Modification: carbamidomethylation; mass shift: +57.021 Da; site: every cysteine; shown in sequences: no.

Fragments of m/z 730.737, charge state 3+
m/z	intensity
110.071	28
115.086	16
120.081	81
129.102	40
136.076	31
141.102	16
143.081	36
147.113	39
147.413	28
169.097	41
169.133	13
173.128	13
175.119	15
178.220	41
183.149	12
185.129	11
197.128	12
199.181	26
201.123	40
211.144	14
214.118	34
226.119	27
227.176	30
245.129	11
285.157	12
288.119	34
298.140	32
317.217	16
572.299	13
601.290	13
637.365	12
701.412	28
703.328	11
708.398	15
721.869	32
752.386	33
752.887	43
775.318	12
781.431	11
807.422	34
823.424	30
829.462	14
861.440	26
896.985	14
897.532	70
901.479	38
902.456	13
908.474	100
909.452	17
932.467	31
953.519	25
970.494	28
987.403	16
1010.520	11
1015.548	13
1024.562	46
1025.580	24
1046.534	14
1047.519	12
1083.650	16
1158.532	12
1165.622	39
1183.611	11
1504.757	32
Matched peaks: y1 +K at 147.11; y3 +AV at 317.22; y7 at 807.42; y8 +T at 908.47; y11 +GTV at 1165.62; y16²⁺ at 896.99; y17²⁺ +L at 953.52; y19²⁺ +AA at 1024.56; b2 +AA at 143.08; b3 +A at 214.12; b4 +A at 285.16; b7 +LRF at 701.41; b9 +PV at 897.53; b10 +Q at 1025.58; y1-H2O at 129.10; y19-H2O²⁺ at 1015.55; b8-NH3 at 781.43; a2 at 115.09; imm(F) at 120.08
Peptide call: AAAALRFPVQGTVTFEDVAVK (high, 99%)
Share of listed intensity explained: 41% | Bond coverage: 11 of 20 | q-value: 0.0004

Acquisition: Sample conditions: run type: standard; material: synthetic tryptic peptide pool. Spectra were acquired by HCD fragmentation; the instrument was Orbitrap Fusion ETD. Material: synthetic peptides.